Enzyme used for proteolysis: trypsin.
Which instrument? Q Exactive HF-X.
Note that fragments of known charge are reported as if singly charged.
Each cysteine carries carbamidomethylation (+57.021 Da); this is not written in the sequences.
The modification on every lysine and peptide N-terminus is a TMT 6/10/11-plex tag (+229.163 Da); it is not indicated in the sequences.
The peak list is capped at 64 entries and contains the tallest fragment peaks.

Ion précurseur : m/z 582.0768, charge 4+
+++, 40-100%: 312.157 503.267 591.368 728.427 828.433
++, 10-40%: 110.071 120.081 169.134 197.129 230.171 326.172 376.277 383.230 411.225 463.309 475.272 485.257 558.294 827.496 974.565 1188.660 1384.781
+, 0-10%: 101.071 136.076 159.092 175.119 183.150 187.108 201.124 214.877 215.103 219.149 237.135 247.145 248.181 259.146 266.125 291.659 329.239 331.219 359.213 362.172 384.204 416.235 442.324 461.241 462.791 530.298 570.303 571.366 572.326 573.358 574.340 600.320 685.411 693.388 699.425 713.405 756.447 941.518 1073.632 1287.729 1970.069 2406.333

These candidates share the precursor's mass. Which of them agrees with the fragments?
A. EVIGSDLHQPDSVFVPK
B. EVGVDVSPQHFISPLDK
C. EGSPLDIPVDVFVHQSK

Best fit: C
b and y ions matched: 3 for A, 2 for B and 17 for C.

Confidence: high, 99%
Explained peaks: 828.43 b6, 728.43 y4, 503.27 b3, 312.16 int(PVD), 591.37 y3, 463.31 y2, 230.17 whole tag, 169.13 int(PV-28), 110.07 imm(H), 376.28 y1, 485.26 b3-18, 411.23 int(PVDV), 326.17 int(PLD), 1384.78 y10, 120.08 imm(F), 1188.66 y8, 827.50 y5, 974.57 y6, 475.27 a3, 197.13 int(PV), 558.29 int(PVDVF), 362.17 int(DVF), 416.24 b2, 1073.63 y7, 713.41 b5, 1287.73 y9, 359.21 b1, 574.34 y3-17, 600.32 b4, 215.10 int(VD), 266.13 int(HQ), 572.33 a4, 685.41 a5, 573.36 y3-18, 101.07 imm(Q), 237.14 int(VH), 941.52 b7, 219.15 int(VF-28), 384.20 int(FVH), 247.15 int(VF), 461.24 int(VDVF), 187.11 int(VD-28), 331.22 a1